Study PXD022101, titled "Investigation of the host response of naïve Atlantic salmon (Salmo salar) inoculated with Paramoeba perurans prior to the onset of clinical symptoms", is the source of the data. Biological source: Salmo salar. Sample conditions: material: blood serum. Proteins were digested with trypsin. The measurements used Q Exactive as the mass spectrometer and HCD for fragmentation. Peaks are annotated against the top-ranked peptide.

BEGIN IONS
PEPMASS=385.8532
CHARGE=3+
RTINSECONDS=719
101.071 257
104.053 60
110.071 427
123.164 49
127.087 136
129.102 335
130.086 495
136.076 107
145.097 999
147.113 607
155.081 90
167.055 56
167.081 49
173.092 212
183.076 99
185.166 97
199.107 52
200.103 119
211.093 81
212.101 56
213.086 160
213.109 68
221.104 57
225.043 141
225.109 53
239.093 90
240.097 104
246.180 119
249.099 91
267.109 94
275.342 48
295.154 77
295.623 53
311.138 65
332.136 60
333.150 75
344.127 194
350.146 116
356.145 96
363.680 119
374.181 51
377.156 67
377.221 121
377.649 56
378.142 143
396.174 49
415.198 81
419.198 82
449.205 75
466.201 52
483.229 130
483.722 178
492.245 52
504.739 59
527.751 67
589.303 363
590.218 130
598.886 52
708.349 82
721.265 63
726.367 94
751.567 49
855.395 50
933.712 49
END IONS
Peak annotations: 147.113 (y1) | 246.180 (y2) | 377.221 (y3) | 492.245 (y4) | 589.303 (y5) | 295.154 (y5^2) | 726.367 (y6) | 363.680 (y6^2) | 855.395 (y7) | 527.751 (y9^2) | 173.092 (b2) | 129.102 (y1-18) | 130.086 (y1-17) | 708.349 (y6-18) | 419.198 (y7-18^2) | 483.229 (y8-18^2) | 483.722 (y8-17^2) | 155.081 (b2-18) | 145.097 (a2) | 200.103 (int AQ) | 213.086 (int PD) | 249.099 (int EH-18) | 267.109 (int EH) | 344.127 (int PDM) | 350.146 (int HPD) | 466.201 (int AQEH) | 101.071 (imm(Q)) | 104.053 (imm(M)) | 110.071 (imm(H))
Candidate: TAQEHPDMVK (prob. 0.99)
Modifications: none | Matched intensity: 69% | Backbone bonds with an ion: 9 of 9